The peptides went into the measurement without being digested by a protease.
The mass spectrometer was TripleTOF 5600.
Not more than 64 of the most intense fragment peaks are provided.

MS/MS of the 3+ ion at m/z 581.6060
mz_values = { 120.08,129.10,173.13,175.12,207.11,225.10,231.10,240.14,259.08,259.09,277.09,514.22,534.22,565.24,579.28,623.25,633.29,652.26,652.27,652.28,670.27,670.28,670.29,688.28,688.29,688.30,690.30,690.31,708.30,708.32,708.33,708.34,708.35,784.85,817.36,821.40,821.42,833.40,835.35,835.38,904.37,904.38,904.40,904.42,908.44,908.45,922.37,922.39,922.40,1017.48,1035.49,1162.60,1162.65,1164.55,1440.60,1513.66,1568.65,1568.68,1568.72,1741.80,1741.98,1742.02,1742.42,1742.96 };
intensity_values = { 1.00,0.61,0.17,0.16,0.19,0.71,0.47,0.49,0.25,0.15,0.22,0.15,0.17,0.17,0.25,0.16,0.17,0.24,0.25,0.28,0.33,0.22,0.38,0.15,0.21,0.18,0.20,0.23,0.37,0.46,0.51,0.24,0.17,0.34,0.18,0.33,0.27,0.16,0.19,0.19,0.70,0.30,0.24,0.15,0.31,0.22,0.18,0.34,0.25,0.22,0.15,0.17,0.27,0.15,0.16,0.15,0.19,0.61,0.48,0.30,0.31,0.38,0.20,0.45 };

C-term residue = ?
The residue is glycine (G).

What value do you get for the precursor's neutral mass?
The expression (m/z − 1.00728) × 3 evaluates to 1741.796 Da.

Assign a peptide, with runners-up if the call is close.
SHSTTSSFSIEM(+15.99)EKVG (prob. 99%)

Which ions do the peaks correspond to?
120.08 -> imm(F); 225.10 -> b2; 1568.68 -> b14; 708.33 -> y6; 922.39 -> b9; 784.85 -> b14^2; 821.40 -> y7; 908.44 -> y8; 904.38 -> b9-H2O; 579.28 -> y5; 690.31 -> y6-H2O; 670.28 -> b7-H2O; 1017.48 -> b10-H2O; 688.29 -> b7; 835.35 -> b8; 817.36 -> b8-H2O; 1440.60 -> b13; 514.22 -> b5; 1035.49 -> b10